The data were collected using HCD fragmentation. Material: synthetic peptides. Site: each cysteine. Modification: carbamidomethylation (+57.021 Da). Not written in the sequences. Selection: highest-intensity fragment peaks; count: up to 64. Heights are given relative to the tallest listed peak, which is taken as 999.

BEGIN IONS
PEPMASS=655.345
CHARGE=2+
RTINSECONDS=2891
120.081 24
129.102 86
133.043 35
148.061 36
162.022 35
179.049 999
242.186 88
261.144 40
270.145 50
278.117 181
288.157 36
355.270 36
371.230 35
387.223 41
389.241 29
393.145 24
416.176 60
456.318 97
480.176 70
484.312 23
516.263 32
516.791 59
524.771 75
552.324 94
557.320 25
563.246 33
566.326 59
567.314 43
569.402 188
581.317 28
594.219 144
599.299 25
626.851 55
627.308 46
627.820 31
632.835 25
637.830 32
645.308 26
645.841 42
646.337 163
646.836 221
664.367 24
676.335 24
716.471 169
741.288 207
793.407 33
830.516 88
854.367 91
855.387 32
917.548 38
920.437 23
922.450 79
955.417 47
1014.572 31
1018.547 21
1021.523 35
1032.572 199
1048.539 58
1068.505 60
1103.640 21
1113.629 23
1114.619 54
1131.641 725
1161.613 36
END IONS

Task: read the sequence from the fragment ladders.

Precursor m/z = 655.345, charge = 2+, neutral mass = 1308.675 Da.

With water plus a proton (19.018) as the starting point, the y ladder from the C-terminus reads:
y1 179.049: +160.031 = C(+57.02)
y2 278.117: +99.068 = V
y3 393.145: +115.028 = D
y4 480.176: +87.031 = S
y5 594.219: +114.043 = N
y6 741.288: +147.069 = F
y7 854.367: +113.079 = L/I
y8 955.417: +101.050 = T
y9 1068.505: +113.088 = L/I
From the last y ion to the intact peptide (MH+): 241.18 = perhaps K + L/I (order unknown)

Starting from a proton (1.007), the b series reads from the N-terminus:
b2 242.186: +241.179 = perhaps K + L/I (order unknown)
b3 355.270: +113.084 = L/I
b4 456.318: +101.048 = T
b5 569.402: +113.084 = L/I
b6 716.471: +147.069 = F
b7 830.516: +114.045 = N
b8 917.548: +87.032 = S
b9 1032.572: +115.024 = D
b10 1131.641: +99.069 = V
Last b ion to whole peptide (MH+, less water): 160.03 = C(+57.02)

Together the steps give [241.179 Da]LTLFNSDVC, with each open stretch written as its mass. Any L could be I.

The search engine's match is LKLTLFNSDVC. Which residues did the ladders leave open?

241.179: LK, 241.179 by calculation
Total: 1308.675 Da calculated, 1308.675 Da from the precursor.

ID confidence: 99%
Ions assigned: 179.049 -> y1, 278.117 -> y2, 393.145 -> y3, 480.176 -> y4, 594.219 -> y5, 741.288 -> y6, 854.367 -> y7, 955.417 -> y8, 1068.505 -> y9, 242.186 -> b2, 355.270 -> b3, 456.318 -> b4, 569.402 -> b5, 716.471 -> b6, 830.516 -> b7, 917.548 -> b8, 1032.572 -> b9, 516.791 -> b9(2+), 1131.641 -> b10, 566.326 -> b10(2+), 1014.572 -> b9-18, 1113.629 -> b10-18, 1114.619 -> b10-17, 557.320 -> b10-18(2+), 1103.640 -> a10, 646.337 -> precursor-18(2+), 646.836 -> precursor-17(2+), 416.176 -> internal NSDV, 120.081 -> imm. F, 133.043 -> imm. C(cam)